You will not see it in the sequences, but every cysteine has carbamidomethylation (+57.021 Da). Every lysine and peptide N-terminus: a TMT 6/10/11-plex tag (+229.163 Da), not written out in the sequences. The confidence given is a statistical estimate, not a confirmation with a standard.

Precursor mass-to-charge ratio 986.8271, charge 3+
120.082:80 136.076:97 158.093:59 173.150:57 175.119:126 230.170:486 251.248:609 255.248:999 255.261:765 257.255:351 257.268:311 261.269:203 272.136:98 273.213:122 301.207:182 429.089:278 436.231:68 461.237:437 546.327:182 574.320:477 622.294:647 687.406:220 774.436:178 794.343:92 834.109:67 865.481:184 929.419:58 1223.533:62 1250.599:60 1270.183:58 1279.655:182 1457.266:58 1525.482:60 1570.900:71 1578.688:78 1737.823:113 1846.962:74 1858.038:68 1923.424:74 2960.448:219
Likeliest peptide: ACLISLGYDVENDKQGDGEFNR
Estimated confidence: fairly confident
Other possibilities: -
Mods: only the fixed ones
Elemental formula: C121[13C]8H202N32[15N]2O43S
Error: -0.0 ppm
Share of listed intensity explained: 43%
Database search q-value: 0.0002
Measured neutral mass: 2957.459 Da
Explained peaks: {"175.119": "y1", "436.231": "y3", "622.294": "y5", "794.343": "y7", "1279.655": "y9", "301.207": "b1", "461.237": "b2", "574.320": "b3", "687.406": "b4", "774.436": "b5", "158.093": "y1-NH3", "272.136": "y2-NH3", "273.213": "a1", "546.327": "a3", "120.082": "imm. F", "136.076": "imm. Y", "230.170": "intact tag"}

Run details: Organism: Cyprinodon variegatus. Sample conditions: run type: fraction series; material: liver; sex: male; TMT mix: 5 ethinyl estradiol 100 ng/L pools and 5 solvent control (DMSO) pools; time: 7 days exposure. The protease here was trypsin. Data were collected on LTQ Orbitrap Elite.